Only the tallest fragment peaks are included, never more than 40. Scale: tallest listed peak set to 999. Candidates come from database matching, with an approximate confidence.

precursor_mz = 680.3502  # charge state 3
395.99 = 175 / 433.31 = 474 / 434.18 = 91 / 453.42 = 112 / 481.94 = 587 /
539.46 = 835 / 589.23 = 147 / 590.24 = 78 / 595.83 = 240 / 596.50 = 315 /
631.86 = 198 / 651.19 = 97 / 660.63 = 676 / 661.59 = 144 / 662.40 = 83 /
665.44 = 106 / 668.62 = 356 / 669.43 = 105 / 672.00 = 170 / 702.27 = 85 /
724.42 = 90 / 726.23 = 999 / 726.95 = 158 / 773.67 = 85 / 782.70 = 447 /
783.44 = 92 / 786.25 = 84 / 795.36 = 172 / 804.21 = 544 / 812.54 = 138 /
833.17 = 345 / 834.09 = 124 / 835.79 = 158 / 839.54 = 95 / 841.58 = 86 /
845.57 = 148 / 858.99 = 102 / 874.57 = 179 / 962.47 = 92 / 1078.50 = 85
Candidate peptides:
1. DDGSTLMEIDGDK[TMT6plex]GK[TMT6plex] [near certain]
Modifications: a TMT 6/10/11-plex tag on K13 and a TMT 6/10/11-plex tag on K15 | Explained intensity: 63% | Bond coverage: 10 of 14 | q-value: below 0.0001 | Protein match: Actin-like protein 6A (ACTL6A, O96019) | Protein's organism: Homo sapiens | Neutral mass: 2038.029 Da
Fragment matches:
  395.99 y_3 2+
  433.31 y_2
  434.18 y_2 isotope
  453.42 y_4 2+
  481.94 b_9 2+
  539.46 b_10 2+
  589.23 b_6
  595.83 y_7 2+
  660.63 y_8 2+
  702.27 b_7-H2O
  726.23 y_9 2+
  773.67 y_10-H2O 2+ or y_3-NH3
  782.70 y_10 2+
  804.21 b_13 2+
  833.17 y_11 2+

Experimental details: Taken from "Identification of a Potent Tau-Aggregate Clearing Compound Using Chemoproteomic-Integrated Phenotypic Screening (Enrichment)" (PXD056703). In terms of species, the sample is from Homo sapiens. Experimental condition: strain: SH-SY5Y; material: cell lysate; extract: streptavidin enrichment of probe-labelled proteins. The protein sample was treated with trypsin for digestion. MS/MS on Orbitrap Fusion Lumos, fragmentation by CID. Fragment tolerance: 0.5 m/z.